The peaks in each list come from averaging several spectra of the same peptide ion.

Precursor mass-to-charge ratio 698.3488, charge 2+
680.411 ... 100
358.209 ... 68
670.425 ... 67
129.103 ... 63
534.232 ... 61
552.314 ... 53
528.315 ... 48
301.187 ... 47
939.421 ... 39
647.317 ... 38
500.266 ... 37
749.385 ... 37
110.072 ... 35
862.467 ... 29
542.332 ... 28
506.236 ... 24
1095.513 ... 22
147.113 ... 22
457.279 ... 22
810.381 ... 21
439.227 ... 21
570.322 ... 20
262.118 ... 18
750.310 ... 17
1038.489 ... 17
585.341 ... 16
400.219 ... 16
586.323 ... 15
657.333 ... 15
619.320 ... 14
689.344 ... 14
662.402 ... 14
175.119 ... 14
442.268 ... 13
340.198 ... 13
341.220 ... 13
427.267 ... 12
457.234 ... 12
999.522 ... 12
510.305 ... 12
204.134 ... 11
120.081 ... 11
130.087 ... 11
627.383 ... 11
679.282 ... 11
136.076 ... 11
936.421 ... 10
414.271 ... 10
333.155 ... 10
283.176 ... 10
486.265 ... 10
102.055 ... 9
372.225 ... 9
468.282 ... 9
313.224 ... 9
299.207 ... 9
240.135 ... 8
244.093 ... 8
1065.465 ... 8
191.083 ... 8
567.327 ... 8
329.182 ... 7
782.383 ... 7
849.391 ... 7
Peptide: Q[-17.0265]GVEHLYEVGPGK
How sure: 99%
Other contenders: none in contention
PTMs: cyclisation to pyroglutamate on Q1
Monoisotopic mass: 1394.6830 Da
Protein match: Malonyl CoA-acyl carrier protein transacylase (fabD, P0AAI9)
Residues: 267-279
Order taken from the database: Q1-E4
Fragment assignments: 102.055 imm(E), 110.072 imm(H), 129.103 y1-H2O, 130.087 y1-NH3, 136.076 imm(Y), 147.113 y1, 204.134 y2, 240.135 a3, 283.176 y3-H2O, 301.187 y3, 340.198 y4-H2O, 358.209 y4, 457.279 y5, 500.266 y9++, 506.236 a5, 534.232 b5, 586.323 y6, 619.320 a6, 647.317 b6, 689.344 parent-H2O++, 749.385 y7, 782.383 a7, 810.381 b7, 862.467 y8, 939.421 b8, 999.522 y9, 1038.489 b9, 1095.513 b10

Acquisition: In terms of species, the sample is from Escherichia coli. The fragmentation method was HCD.